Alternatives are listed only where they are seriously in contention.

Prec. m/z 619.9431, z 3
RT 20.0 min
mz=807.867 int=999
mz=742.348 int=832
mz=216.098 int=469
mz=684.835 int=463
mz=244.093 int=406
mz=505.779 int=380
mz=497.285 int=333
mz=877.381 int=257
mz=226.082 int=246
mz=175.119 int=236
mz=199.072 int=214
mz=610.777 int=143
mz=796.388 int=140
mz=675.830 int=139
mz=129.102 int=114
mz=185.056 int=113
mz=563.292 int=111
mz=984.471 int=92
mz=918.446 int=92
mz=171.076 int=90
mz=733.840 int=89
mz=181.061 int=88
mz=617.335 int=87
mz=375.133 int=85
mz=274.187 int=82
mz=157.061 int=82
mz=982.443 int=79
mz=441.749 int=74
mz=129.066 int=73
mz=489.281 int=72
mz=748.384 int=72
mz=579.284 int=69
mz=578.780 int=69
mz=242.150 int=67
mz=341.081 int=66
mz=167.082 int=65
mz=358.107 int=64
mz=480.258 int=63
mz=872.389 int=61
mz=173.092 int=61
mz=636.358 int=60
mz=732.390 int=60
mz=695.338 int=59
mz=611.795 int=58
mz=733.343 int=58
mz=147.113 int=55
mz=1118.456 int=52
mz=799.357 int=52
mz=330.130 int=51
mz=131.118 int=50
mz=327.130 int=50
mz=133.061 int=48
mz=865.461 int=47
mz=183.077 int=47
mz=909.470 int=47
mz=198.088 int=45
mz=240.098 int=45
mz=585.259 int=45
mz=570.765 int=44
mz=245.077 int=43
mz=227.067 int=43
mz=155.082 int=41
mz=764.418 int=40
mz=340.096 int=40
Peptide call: NEMDENDQTQRPPQR
Certainty: 0.99
Lower-ranked matches: none in contention
Modified residues: none; Chemical formula: C72H116N26O30S; Calculated monoisotopic mass: 1856.8071 Da; Precursor error: +0.2 ppm; Share of listed intensity explained: 64%; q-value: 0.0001; Source protein: Y-box binding protein 2 (YBX2, A0A671W9V7); Protein positions: 195-209; Taxon: Sparus aurata; Neutral mass: 1856.807 Da
Fragment matches: [(175.119, "y1"), (216.098, "a2"), (226.082, "b2-H2O"), (227.067, "b2-NH3"), (244.093, "b2"), (245.077, "int DE"), (358.107, "b3-NH3"), (375.133, "b3"), (441.749, "y7^2"), (480.258, "y4-NH3"), (497.285, "y4"), (505.779, "y8^2"), (563.292, "y9^2"), (611.795, "y10-NH3^2"), (636.358, "y5-NH3"), (675.830, "y11-H2O^2"), (684.835, "y11^2"), (733.343, "y12-H2O^2"), (733.840, "y12-NH3^2"), (742.348, "y12^2"), (764.418, "y6-NH3"), (799.357, "y13-NH3^2"), (807.867, "y13^2"), (865.461, "y7-NH3"), (872.389, "y14^2")]
Apparently also in the isolation window: EAEITTM[Oxidation]DGKK (2+, m/z 619.80): y1 147.113, b3 330.130, y6 695.338, y7 796.388, y8 909.470

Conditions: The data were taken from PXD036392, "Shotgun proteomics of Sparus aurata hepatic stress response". The sample analysed here came from Sparus aurata. Conditions of this sample: material: liver; trial: overcrowding; time: 54 days. The enzyme used for digestion was trypsin. For these measurements the instrument was Q Exactive.